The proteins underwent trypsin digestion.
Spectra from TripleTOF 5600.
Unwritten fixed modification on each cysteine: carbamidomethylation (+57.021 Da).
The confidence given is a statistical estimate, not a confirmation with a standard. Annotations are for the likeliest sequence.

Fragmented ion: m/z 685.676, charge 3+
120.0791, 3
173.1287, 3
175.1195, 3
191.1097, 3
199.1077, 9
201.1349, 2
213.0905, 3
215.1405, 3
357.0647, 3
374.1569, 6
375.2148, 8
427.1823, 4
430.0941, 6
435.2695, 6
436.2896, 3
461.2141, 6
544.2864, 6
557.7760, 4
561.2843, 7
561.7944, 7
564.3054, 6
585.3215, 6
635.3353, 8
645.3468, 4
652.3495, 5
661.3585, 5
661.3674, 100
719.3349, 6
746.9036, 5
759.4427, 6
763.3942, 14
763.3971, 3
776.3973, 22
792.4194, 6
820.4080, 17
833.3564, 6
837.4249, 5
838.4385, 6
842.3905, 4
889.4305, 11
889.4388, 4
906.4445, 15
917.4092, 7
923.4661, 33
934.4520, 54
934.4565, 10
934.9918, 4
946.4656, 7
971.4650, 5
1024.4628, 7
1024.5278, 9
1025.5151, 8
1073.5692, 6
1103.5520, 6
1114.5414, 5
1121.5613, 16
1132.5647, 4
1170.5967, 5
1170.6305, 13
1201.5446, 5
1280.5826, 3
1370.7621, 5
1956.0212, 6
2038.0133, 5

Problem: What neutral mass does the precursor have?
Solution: 2054.006 Da, from (m/z − 1.00728) × 3.

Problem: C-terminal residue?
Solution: Arginine (R).

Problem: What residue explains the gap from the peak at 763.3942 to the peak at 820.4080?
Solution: Peak-to-peak difference 57.0138; matches glycine (G), residue mass 57.0215.

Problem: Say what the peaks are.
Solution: 175.1195: y1, 435.2695: y3, 564.3054: y4, 661.3674: y5, 776.3973: y6, 923.4661: y7, 1024.5278: y8, 1121.5613: y9, 561.2843: y9^2+, 375.2148: b3, 635.3353: b5, 763.3942: b6, 820.4080: b7, 934.4520: b8, 1132.5647: b10, 906.4445: y7-NH3, 1103.5520: y9-H2O, 917.4092: b8-NH3, 1114.5414: b10-H2O, 557.7760: b10-H2O^2+, 792.4194: a7, 199.1077: internal PT, 120.0791: imm F

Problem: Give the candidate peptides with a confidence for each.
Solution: AFRPYQGNPTFDPEFIR
Confidence: 0.99

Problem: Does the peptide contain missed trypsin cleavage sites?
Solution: No, none.